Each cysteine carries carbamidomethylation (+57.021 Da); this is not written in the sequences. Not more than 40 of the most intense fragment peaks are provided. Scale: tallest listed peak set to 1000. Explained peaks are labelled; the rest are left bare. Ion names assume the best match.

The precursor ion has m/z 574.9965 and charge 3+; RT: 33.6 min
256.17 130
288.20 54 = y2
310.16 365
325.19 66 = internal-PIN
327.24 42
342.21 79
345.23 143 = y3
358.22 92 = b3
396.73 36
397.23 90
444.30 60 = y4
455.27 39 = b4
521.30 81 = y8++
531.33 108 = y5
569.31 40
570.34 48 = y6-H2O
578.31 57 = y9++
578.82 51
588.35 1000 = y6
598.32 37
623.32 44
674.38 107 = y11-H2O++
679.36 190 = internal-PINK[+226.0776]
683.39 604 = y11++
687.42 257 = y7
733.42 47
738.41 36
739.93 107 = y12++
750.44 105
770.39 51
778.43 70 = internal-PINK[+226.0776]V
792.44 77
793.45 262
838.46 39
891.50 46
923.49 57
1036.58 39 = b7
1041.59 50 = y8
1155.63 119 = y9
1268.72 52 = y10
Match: IMIPINK[+226.0776]VGSVGLR
How sure: high
Other contenders: n/a
Cleavages seen: 11 of 13
Stretches of unproven order: I1-M2, L13-R14

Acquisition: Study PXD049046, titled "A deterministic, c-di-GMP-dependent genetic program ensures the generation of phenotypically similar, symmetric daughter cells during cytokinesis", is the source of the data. The sample originates from Myxococcus xanthus. Protease used: trypsin. Peptides were fragmented with HCD and the spectra were recorded on Orbitrap Exploris 480.